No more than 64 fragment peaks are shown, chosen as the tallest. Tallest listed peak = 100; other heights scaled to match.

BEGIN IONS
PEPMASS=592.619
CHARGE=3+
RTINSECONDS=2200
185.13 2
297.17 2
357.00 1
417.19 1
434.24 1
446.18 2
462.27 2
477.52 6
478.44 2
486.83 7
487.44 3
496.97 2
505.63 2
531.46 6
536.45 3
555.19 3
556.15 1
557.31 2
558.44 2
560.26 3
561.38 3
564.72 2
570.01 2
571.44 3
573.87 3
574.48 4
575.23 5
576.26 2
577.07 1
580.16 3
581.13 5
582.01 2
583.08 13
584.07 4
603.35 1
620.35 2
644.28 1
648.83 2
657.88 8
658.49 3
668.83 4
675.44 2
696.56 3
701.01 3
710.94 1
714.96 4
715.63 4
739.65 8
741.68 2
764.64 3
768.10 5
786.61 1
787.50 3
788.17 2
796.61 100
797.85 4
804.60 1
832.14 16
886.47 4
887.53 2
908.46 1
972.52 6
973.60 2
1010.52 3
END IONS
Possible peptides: {"LAGGYENVPTVDTHM[Oxidation]R": 0.99}
Mods: oxidation on M15; Theoretical neutral mass: 1774.8308 Da; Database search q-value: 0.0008
Interpreted peaks: 486.83 [y8^2] | 536.45 [y9^2] | 560.26 [y4] | 657.88 [y11^2] | 768.10 [y13^2] | 796.61 [y14^2] | 832.14 [y15^2] | 972.52 [y8] | 973.60 [y8 13C]

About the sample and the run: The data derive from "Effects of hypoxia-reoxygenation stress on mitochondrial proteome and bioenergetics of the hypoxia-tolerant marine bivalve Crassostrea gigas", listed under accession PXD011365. Sample species: Magallana gigas. The sample: material: gill mitochondria. The digesting enzyme was trypsin. Fragmentation | CID. Fragment masses are of low resolution, good to about 0.5 m/z.